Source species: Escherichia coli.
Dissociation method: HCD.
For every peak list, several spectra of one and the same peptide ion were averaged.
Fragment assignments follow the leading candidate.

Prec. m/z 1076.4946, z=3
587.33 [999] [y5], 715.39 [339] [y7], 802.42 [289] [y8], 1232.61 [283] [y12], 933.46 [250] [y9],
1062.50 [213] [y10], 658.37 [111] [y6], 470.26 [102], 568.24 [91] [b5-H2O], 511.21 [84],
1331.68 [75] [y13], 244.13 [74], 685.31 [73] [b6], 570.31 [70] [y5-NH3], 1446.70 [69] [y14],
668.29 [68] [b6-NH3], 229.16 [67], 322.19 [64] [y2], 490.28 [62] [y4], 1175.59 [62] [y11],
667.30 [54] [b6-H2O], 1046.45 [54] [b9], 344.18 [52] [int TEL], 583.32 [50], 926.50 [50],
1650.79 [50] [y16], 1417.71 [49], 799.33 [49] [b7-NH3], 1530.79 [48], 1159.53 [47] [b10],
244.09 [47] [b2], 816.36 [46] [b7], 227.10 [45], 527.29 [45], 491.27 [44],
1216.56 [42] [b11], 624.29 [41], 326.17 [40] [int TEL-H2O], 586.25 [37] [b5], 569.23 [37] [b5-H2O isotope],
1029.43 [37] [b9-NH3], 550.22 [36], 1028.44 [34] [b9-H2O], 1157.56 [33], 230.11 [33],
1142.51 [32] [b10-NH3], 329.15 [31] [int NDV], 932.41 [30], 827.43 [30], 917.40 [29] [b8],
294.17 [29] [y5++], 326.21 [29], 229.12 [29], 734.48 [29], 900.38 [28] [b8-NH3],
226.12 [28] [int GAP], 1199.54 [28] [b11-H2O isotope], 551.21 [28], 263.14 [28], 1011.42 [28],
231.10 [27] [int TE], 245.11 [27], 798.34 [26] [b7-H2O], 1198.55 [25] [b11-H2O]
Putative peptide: ENLNDVMTELGMTEGFDVGLEMSGAPPAFR
Conf.: almost certain, 99%
Runners-up: none found
Mods: none
Elemental formula: C138H215N35O48S3
Explained intensity: 79%